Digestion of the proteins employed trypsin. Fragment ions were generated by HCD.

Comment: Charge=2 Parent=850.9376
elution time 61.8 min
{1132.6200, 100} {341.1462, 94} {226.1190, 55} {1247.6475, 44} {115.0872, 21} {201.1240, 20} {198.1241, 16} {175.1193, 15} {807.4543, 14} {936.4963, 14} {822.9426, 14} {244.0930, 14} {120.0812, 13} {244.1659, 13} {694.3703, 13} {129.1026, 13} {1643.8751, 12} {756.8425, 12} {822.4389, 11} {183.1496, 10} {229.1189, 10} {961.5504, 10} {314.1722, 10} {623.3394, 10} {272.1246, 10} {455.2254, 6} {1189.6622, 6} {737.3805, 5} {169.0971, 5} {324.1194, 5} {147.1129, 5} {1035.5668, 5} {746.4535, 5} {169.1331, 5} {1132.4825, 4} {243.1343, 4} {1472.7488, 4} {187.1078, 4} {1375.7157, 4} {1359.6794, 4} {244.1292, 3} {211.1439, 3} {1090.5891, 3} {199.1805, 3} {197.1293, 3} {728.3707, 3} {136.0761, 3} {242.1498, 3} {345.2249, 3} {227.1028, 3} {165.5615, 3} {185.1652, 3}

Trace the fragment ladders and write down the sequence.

The precursor's neutral mass is 1699.861 Da, given m/z 850.9376 and charge 2+.

From the C-terminus, the y series, with water plus one proton (19.018) as its origin:
y1 175.1193: +156.1015 = R
y3 345.2249: +170.1056 = maybe A + V, or G + L/I; order not shown
y5 623.3394: +278.1145 = maybe F + M; order not shown
y6 694.3703: +71.0309 = A
y7 807.4543: +113.0840 = L/I
y8 936.4963: +129.0420 = E
y9 1035.5668: +99.0705 = V
y10 1132.6200: +97.0532 = P
y11 1247.6475: +115.0275 = D
y12 1375.7157: +128.0682 = Q
y13 1472.7488: +97.0331 = P
Whole peptide (MH+) minus the last y ion: 228.12 = maybe D + L/I, or E + V; order not shown

Putting the steps together: {228.12}PQDPVELA{278.1145}{170.1056}R. This is not a full sequence. Any L could be I.

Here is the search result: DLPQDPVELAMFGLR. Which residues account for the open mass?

228.12 Da is DL, whose residues add up to 228.111.
278.1145 Da is MF, whose residues add up to 278.109.
170.1056 Da is GL, whose residues add up to 170.106.
The peptide's calculated mass is 1699.860 Da.

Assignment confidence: almost certain
Peak identities: {"175.1193": "y1", "345.2249": "y3", "623.3394": "y5", "694.3703": "y6", "807.4543": "y7", "936.4963": "y8", "1035.5668": "y9", "1132.6200": "y10", "1247.6475": "y11", "1375.7157": "y12", "1472.7488": "y13", "229.1189": "b2", "728.3707": "y13-NH3^2+", "201.1240": "a2", "169.1331": "PV-CO internal", "183.1496": "LP-CO internal", "197.1293": "PV internal", "198.1241": "PQ-CO internal", "211.1439": "LP internal", "226.1190": "PQ internal", "243.1343": "EL internal", "244.0930": "QD internal", "314.1722": "ELA internal", "341.1462": "PQD internal", "120.0812": "imm F"}